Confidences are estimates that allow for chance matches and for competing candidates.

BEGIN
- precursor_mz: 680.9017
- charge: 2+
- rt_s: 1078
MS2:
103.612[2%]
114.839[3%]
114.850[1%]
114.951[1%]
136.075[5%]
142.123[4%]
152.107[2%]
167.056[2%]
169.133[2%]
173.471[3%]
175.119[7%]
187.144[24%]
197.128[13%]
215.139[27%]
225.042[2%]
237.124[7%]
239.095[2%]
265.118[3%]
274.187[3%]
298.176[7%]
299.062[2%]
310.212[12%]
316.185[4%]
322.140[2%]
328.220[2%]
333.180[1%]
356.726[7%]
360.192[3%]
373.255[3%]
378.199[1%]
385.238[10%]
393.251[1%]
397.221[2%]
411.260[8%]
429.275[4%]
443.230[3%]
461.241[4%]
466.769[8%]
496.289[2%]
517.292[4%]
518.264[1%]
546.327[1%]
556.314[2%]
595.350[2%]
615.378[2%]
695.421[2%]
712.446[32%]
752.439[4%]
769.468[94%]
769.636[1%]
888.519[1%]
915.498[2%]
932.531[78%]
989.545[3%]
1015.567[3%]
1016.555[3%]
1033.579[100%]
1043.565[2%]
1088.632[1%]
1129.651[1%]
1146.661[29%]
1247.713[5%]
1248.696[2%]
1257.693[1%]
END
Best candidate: LTITYGPK(gg)VVR (99%)
Calculated mass: 1359.7874 Da
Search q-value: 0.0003
Protein: Fatty acid-binding protein, liver (Fabp1, P12710)
Order not shown by the fragments: P7-K8
Assignments:
ion	m/z
Imm-Y	136.075
y1	175.119
a2	187.144
b2-H2O	197.128
b2	215.139
internal TY-CO	237.124
internal TY	265.118
y2	274.187
internal TIT-H2O	298.176
b3-H2O	310.212
internal TIT	316.185
internal TYG	322.140
b3	328.220
y5 2+	356.726
internal ITY-H2O	360.192
y3	373.255
internal ITY	378.199
y6 2+	385.238
internal GPK(gg)	397.221
b4-H2O	411.260
b4	429.275
y7 2+	466.769
internal GPK(gg)V	496.289
y8 2+	517.292
y5-NH3	695.421
y5	712.446
y6-NH3	752.439
y6	769.468
y7-NH3	915.498
y7	932.531
y8-H2O	1015.567
y8-NH3	1016.555
y8	1033.579
y9	1146.661
y10	1247.713

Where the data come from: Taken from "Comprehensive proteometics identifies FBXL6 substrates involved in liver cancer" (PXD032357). The sample originates from Mus musculus. Conditions of this sample: material: liver tissue; health: normal tissue. Digestion of the proteins employed trypsin. For these measurements the instrument was Orbitrap Fusion and fragmentation was done by HCD.